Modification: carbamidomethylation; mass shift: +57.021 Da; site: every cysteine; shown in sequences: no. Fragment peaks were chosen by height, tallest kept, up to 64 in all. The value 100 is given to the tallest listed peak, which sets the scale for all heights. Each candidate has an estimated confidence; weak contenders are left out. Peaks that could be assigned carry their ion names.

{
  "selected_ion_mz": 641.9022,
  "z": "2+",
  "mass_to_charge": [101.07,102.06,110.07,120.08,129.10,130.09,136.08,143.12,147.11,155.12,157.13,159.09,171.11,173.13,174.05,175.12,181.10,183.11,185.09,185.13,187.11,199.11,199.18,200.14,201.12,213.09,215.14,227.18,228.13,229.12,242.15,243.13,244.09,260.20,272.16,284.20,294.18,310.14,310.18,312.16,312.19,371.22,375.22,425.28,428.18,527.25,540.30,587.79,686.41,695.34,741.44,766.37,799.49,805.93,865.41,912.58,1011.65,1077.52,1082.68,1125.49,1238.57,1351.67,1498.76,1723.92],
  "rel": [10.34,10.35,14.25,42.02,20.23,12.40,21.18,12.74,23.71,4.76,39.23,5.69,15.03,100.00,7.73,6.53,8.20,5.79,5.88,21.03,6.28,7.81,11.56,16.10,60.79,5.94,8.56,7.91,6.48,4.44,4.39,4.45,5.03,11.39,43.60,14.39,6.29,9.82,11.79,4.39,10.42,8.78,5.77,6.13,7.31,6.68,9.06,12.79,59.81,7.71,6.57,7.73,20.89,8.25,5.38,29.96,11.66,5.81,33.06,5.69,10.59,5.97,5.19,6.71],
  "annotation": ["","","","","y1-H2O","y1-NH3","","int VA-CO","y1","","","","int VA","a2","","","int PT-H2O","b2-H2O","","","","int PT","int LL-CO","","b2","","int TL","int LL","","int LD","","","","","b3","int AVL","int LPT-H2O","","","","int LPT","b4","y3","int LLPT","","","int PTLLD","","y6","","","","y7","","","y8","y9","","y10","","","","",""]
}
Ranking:
1. TVAVLLPTLLDK, 99%
Modifications: none; Calculated mass: 1281.7908 Da; Precursor mass error: -0.7 ppm; Intensity explained: 60%; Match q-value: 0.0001; Protein match: Ecm29 proteasome adaptor and scaffold (ecpas, B8A5L1); Position in protein: 1233-1244; Organism: Danio rerio; Measured neutral mass: 1281.790 Da; Order not shown by the fragments: T1-V2, P7-L9, L10-D11

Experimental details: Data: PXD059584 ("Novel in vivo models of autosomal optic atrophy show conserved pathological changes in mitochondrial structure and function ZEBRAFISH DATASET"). Origin (species): Danio rerio. Sample details: material: larval heads. Protease for the digest: trypsin. These spectra were measured on Q Exactive. Multiply charged fragments may be listed at their singly charged m/z, since the data were charge-deconvoluted.